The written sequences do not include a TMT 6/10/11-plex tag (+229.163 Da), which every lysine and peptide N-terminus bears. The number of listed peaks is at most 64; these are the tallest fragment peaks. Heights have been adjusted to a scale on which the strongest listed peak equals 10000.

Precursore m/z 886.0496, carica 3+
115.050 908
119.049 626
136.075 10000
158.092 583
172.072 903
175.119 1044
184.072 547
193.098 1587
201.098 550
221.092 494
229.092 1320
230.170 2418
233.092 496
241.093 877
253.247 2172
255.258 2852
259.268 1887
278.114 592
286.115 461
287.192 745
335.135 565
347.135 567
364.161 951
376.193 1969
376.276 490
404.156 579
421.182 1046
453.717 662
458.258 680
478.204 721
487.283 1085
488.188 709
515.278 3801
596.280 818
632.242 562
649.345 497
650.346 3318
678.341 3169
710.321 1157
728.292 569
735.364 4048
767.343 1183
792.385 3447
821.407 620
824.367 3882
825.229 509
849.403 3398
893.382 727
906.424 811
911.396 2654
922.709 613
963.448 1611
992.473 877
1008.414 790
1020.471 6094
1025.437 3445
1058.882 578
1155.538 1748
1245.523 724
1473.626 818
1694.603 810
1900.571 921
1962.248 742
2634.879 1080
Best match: GGGGGYGGGGGGYGGGGGYNSGGGGGYGGSR (0.99)
Modifications: only the fixed ones
Molecular formula: C106[13C]4H155N36[15N]O41
Calculated mass: 2655.1286 Da
Mass error: -0.6 ppm
Intensity explained: 74%
Protein match: Uncharacterized protein (KIW84_073946, A0A9D4VQJ5)
Species: Pisum sativum
Order not fixed by the main ion series: Y13-G17, G18-Y19, G26-Y27, G28-S30
Matched peaks:
115.050 908 = internal GG
119.049 626 = unknown
136.075 10000 = immonium Y
158.092 583 = y1-NH3
172.072 903 = internal GGG
175.119 1044 = y1
184.072 547 = unknown
193.098 1587 = internal GY-CO
201.098 550 = unknown
221.092 494 = internal GY
229.092 1320 = internal GGGG
230.170 2418 = tag ion
233.092 496 = unknown
241.093 877 = unknown
253.247 2172 = unknown
255.258 2852 = unknown
259.268 1887 = unknown
278.114 592 = internal YN
286.115 461 = unknown
287.192 745 = b1
335.135 565 = internal GYN
347.135 567 = unknown
364.161 951 = unknown
376.193 1969 = y4
376.276 490 = unknown
404.156 579 = unknown
421.182 1046 = unknown
453.717 662 = unknown
458.258 680 = b4
478.204 721 = unknown
487.283 1085 = a5
488.188 709 = unknown
515.278 3801 = b5
596.280 818 = y6
632.242 562 = unknown
649.345 497 = unknown
650.346 3318 = a6
678.341 3169 = b6
710.321 1157 = y8
728.292 569 = unknown
735.364 4048 = b7
767.343 1183 = y9
792.385 3447 = b8
821.407 620 = a9
824.367 3882 = y10
825.229 509 = unknown
849.403 3398 = b9
893.382 727 = y11-H2O
906.424 811 = b10
911.396 2654 = y11
922.709 613 = unknown
963.448 1611 = b11
992.473 877 = a12
1008.414 790 = y12-NH3
1020.471 6094 = b12
1025.437 3445 = y12
1058.882 578 = unknown
1155.538 1748 = unknown
1245.523 724 = y14
1473.626 818 = unknown
1694.603 810 = unknown
1900.571 921 = unknown
1962.248 742 = unknown
2634.879 1080 = unknown

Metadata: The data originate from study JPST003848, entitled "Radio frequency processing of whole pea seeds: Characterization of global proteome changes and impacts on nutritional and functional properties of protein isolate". Sample species: Lathyrus oleraceus subsp. oleraceus. Conditions of this sample: material: seed protein isolate. Proteins were subjected to digestion with trypsin. The spectra were recorded on Q Exactive.